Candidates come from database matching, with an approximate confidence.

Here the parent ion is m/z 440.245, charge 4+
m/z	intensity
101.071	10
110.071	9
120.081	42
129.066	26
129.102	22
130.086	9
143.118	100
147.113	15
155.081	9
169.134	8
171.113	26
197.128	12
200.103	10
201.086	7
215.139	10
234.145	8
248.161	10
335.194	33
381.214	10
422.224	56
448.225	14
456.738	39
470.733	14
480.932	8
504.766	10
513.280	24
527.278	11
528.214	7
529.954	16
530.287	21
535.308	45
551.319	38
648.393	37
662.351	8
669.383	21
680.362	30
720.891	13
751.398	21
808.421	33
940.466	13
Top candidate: AVFGDHAKNGLLISSTK
Confidence in the match: 0.99
Formula: C78H128N22O24
Monoisotopic mass: 1756.9472 Da
Explained intensity: 57%
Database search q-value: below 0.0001
Source protein: 3-oxoacyl-[acyl-carrier-protein] synthase 2 (Amuc_1327, B2UKM8)
Protein positions: 322-338
Identified fragments:
101.071	10	?
110.071	9	imm. H
120.081	42	imm. F
129.066	26	?
129.102	22	y1-H2O
130.086	9	y1-NH3
143.118	100	a2
147.113	15	y1
155.081	9	?
169.134	8	?
171.113	26	b2
197.128	12	?
200.103	10	?
201.086	7	?
215.139	10	?
234.145	8	?
248.161	10	y2
335.194	33	y3
381.214	10	?
422.224	56	y4
448.225	14	?
456.738	39	?
470.733	14	b9^2+
480.932	8	y14^3+
504.766	10	?
513.280	24	?
527.278	11	?
528.214	7	?
529.954	16	y15^3+
530.287	21	y15^3+ iso1
535.308	45	y5
551.319	38	?
648.393	37	y6
662.351	8	?
669.383	21	?
680.362	30	?
720.891	13	y14^2+
751.398	21	?
808.421	33	?
940.466	13	b9
Probable second peptide in the scan: AGAEGLFSK (2+), giving 129.066 (b2); 200.103 (b3); 234.145 (y2); 381.214 (y3); 551.319 (y5); 680.362 (y6); 751.398 (y7); 808.421 (y8)

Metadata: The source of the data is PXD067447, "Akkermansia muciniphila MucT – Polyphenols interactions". Species sampled: Akkermansia muciniphila ATCC BAA-835. Recorded for this sample: strain: MucT (ATCC BAA-835); material: cells; medium: basal medium; treatment: vehicle control; time: 21 h. The protease here was trypsin. Mass spectrometer: Orbitrap Exploris 480. Fragmentation method: HCD.